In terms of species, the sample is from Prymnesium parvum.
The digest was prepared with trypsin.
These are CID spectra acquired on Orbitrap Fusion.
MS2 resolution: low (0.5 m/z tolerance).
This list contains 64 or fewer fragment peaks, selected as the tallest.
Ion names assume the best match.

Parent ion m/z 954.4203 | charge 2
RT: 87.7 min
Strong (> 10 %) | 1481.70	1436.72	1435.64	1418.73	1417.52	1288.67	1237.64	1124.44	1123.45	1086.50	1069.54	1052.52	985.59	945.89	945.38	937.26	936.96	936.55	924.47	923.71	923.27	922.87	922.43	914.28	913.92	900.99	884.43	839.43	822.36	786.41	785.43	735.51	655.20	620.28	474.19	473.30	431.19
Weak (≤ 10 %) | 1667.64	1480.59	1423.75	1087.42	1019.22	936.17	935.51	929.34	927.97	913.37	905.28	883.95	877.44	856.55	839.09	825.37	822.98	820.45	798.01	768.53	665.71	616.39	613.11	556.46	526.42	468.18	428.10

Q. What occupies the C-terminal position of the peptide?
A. Arginine, symbol R.

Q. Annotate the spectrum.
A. 473.30 is y4; 474.19 is y4+i; 526.42 is b4-NH3; 620.28 is y5; 655.20 is b5-NH3; 768.53 is b6-NH3; 785.43 is b6; 822.36 is y7; 839.43 is b7-NH3; 856.55 is b7; 923.27 is y8; 945.89 is prec-H2O^2; 985.59 is b8; 1052.52 is y9; 1069.54 is b9-NH3; 1086.50 is b9; 1087.42 is b9+i; 1123.45 is y10; 1124.44 is y10+i; 1288.67 is b11; 1417.52 is b12-H2O; 1435.64 is b12; 1436.72 is b12+i; 1480.59 is y13

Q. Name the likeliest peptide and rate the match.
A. QLWDELAETSDM[Oxidation]PSNR
Confidence: almost certain, 99%

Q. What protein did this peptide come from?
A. Uncharacterized protein (AB1Y20_020104, A0AB34JWF3), residues 100 to 115.

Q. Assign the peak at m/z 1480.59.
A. Peak m/z 1480.59 -> y13: the last 13 residues (DELAETSDMPSNR), charge 1+.

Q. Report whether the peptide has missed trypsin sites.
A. Missed sites: 0.

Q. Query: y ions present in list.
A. y4, y5, y7, y8, y9, y10 and y13.